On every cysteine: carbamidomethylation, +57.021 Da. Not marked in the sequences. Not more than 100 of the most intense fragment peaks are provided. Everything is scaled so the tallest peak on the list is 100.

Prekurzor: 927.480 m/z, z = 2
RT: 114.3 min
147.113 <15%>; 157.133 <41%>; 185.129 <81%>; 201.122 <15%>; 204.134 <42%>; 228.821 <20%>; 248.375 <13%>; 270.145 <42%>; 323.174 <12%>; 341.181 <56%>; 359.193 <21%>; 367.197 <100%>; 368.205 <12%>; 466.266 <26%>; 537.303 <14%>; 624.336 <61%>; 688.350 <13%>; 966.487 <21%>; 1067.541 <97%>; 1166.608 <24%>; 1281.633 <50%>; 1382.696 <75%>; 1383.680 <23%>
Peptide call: ALSSLTDVTENVSAVYGK - 99%
PTMs: none; Chemical formula: C80H132N20O30; Calculated mass: 1852.9418 Da; Intensity explained: 77%; Cleavages seen: 12 of 17; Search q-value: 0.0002; Organism: Caenorhabditis elegans
Peak identities: 367.20 [y3] | 1067.54 [y10] | 185.13 [b2] | 624.34 [y6] | 341.18 [b4-H2O] | 1281.63 [y12] | 204.13 [y2] | 157.13 [a2] | 466.27 [y4] | 1166.61 [y11] | 359.19 [b4] | 966.49 [y9] | 201.12 [internal-LS] | 147.11 [y1] | 537.30 [y5] | 688.35 [b7]

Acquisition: Sample species: Caenorhabditis elegans. Conditions of this sample: material: whole animals, neuronal proteins labelled by TurboID; genotype: pkc-1(nj3) loss of function; pan-neuronal TurboID; time: young adult; extract: streptavidin-enriched proteins, total peptides. Protein cleavage by trypsin. Measured on Q Exactive HF (HCD).